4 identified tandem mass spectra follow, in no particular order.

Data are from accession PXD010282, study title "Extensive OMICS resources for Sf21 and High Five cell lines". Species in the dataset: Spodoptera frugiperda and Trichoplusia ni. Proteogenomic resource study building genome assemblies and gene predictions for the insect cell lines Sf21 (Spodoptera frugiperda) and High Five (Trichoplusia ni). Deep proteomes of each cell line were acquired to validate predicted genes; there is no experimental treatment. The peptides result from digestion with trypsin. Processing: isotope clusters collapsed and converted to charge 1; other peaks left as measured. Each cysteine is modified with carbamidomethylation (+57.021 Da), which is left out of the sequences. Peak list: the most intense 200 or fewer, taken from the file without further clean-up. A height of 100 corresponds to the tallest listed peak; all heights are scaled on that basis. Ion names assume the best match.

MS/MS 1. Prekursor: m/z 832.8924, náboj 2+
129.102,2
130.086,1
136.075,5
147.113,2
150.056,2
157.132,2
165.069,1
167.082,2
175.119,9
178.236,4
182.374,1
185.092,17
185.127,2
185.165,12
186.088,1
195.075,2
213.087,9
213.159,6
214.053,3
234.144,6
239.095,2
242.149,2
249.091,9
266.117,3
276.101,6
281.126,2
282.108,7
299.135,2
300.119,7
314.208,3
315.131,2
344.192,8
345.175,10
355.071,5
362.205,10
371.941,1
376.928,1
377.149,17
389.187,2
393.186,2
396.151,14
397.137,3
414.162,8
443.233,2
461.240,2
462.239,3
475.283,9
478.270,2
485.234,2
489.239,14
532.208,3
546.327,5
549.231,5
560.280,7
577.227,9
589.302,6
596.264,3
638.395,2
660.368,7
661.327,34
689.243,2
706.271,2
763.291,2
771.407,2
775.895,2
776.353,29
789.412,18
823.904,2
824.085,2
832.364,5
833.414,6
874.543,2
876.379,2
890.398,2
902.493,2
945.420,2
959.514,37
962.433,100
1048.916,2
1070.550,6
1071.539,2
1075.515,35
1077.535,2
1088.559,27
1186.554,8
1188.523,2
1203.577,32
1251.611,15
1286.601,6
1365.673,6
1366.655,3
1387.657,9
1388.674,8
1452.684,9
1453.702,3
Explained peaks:
- 129.102: y1-H2O
- 130.086: y1-NH3
- 136.075: imm. Y
- 147.113: y1
- 185.092: a2
- 195.075: b2-H2O
- 213.087: b2
- 234.144: y2
- 281.126: int(PSN-H2O)
- 282.108: b3-H2O
- 299.135: int(PSN)
- 300.119: b3
- 315.131: int(ENA)
- 344.192: y3-H2O
- 345.175: y3-NH3
- 362.205: y3
- 396.151: b4-H2O
- 397.137: b4-NH3
- 414.162: b4
- 443.233: y8-NH3 2+
- 475.283: y4
- 546.327: y5
- 549.231: a5
- 577.227: b5
- 660.368: y6
- 689.243: b6-NH3
- 706.271: b6
- 763.291: b7
- 771.407: y7-H2O
- 789.412: y7
- 876.379: b8
- 902.493: y8
- 959.514: y9
- 1070.550: y10-H2O
- 1071.539: y10-NH3
- 1088.559: y10
- 1251.611: y11
- 1365.673: y12
- 1452.684: y13
Possible peptides:
1. DPSNYEGIENAIQSK	99%
Monoisotopic mass: 1663.7689 Da | Precursor error: +0.8 ppm | Explained intensity: 39% | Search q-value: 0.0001 | Protein match: Probable Golgi SNAP receptor complex member 2 (LOC113493539, A0A7E5VGD6)

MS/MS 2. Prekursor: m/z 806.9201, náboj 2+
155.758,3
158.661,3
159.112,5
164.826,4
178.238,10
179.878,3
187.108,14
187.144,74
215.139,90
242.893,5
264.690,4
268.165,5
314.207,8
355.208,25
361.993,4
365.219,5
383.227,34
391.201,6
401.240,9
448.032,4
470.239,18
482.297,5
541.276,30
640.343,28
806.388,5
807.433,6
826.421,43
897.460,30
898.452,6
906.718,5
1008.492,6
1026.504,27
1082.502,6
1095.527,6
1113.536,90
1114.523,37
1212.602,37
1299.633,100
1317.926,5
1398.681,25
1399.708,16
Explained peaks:
- 159.112: int(VS-CO)
- 187.108: int(VS)
- 187.144: a2
- 215.139: b2
- 314.207: b3
- 355.208: y3
- 383.227: b4-H2O
- 401.240: b4
- 470.239: y4
- 482.297: b5-H2O
- 541.276: y5
- 640.343: y6
- 826.421: y7
- 897.460: y8
- 1008.492: y9-H2O
- 1026.504: y9
- 1095.527: y10-H2O
- 1113.536: y10
- 1212.602: y11
- 1299.633: y12
Possible peptides:
1. TLVSVSEAWVADHAK	99%
Monoisotopic mass: 1611.8257 Da | Precursor error: -0.0 ppm | Explained intensity: 80% | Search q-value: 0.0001 | Protein match: Protein odr-4 homolog (LOC113494920, A0A7E5VM21)

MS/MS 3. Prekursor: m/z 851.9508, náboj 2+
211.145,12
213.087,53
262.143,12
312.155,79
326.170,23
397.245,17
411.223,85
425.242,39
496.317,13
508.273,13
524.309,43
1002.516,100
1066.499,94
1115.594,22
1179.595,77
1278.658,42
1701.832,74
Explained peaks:
- 211.145: b2
- 213.087: int(PD)
- 262.143: y2
- 312.155: int(PDV)
- 326.170: b3
- 397.245: a4
- 411.223: int(PDVV)
- 425.242: b4
- 496.317: a5
- 524.309: b5
- 1002.516: y10-CH4SO
- 1066.499: y10
- 1115.594: y11-CH4SO
- 1179.595: y11
- 1278.658: y12
Possible peptides:
1. IPDVVIGADTM[+15.9949]VTLDK	90%
Monoisotopic mass: 1701.8859 Da | Precursor error: +0.7 ppm | Explained intensity: 89% | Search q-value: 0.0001 | Protein match: Uncharacterized protein LOC113493066 (LOC113493066, A0A7E5VEI3)

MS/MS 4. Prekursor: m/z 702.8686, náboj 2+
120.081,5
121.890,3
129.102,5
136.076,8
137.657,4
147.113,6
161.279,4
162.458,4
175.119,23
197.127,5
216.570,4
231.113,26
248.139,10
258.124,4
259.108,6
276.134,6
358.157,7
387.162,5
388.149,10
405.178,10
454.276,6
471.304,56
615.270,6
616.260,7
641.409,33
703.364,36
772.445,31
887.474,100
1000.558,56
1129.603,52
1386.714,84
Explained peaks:
- 120.081: imm. F
- 175.119: y1
- 248.139: a2
- 258.124: b2-H2O
- 259.108: b2-NH3
- 276.134: b2
- 387.162: b3-H2O
- 388.149: b3-NH3
- 405.178: b3
- 454.276: y4-NH3
- 471.304: y4
- 615.270: b5-H2O
- 616.260: b5-NH3
- 641.409: y6
- 772.445: y7
- 887.474: y8
- 1000.558: y9
- 1129.603: y10
Possible peptides:
1. QFEIDMGIPAKR	99%
Monoisotopic mass: 1403.7231 Da | Precursor error: -0.3 ppm | Explained intensity: 69% | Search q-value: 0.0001